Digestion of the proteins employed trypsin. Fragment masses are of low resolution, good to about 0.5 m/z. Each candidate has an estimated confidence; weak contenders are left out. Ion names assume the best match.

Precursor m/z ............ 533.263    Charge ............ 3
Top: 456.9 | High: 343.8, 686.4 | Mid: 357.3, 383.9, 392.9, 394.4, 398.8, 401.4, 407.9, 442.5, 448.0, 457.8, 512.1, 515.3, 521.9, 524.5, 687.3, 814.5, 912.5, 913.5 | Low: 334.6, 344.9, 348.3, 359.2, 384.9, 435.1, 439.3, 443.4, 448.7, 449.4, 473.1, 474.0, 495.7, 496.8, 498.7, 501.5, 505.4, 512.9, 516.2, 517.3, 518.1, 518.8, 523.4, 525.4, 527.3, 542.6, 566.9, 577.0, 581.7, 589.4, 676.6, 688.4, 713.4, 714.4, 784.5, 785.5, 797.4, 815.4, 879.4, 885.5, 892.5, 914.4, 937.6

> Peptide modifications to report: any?
Yes, it bears carbamidomethylation on C4.

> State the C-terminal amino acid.
Arginine [R].

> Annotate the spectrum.
589.4 y5
686.4 y6 +P
343.8 y6^2+
814.5 y7 +Q
407.9 y7^2+
515.3 b4
713.4 b6 +PT
784.5 b7 +A
392.9 b7^2+
912.5 b8 +Q
456.9 b8^2+
383.9 b7-H2O^2+
448.0 b8-H2O^2+
516.2 b4 M+1
687.3 y6 M+1
785.5 b7 M+1
815.4 y7 M+1
913.5 b8 M+1

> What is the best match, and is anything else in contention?
RPTC[+57.0215]PTAQPDDLAR
Reliability: 0.99